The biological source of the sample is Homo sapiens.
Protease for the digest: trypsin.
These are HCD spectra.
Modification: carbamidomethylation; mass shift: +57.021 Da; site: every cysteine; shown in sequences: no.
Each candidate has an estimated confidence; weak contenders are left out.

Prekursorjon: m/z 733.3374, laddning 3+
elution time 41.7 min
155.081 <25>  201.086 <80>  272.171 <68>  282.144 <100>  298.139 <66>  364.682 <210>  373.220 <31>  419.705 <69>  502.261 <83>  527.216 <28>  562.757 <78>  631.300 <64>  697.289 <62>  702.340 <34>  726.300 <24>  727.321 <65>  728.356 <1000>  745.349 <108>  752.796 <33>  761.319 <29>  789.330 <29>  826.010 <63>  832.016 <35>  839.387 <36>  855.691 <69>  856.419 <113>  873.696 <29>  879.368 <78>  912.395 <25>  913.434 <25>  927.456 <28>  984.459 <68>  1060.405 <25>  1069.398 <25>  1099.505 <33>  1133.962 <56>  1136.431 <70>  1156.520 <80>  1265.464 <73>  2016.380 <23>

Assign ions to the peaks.
m/z 272.171: y2
m/z 373.220: y3
m/z 502.261: y4
m/z 631.300: y5
m/z 728.356: y6
m/z 364.682: y6²⁺
m/z 856.419: y7
m/z 927.456: y8
m/z 984.459: y9
m/z 1156.520: y11
m/z 727.321: y14²⁺
m/z 745.349: b7
m/z 913.434: b9
m/z 1099.505: b11
m/z 839.387: y7-NH3
m/z 419.705: y7-H2O²⁺
m/z 912.395: y18-NH3²⁺
m/z 201.086: AE internal
m/z 298.139: PAE internal

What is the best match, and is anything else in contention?
  [Carbamyl]-VSQGSKDPAEGDGAQPEETPR (0.99)

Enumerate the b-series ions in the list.
b7, b9 and b11.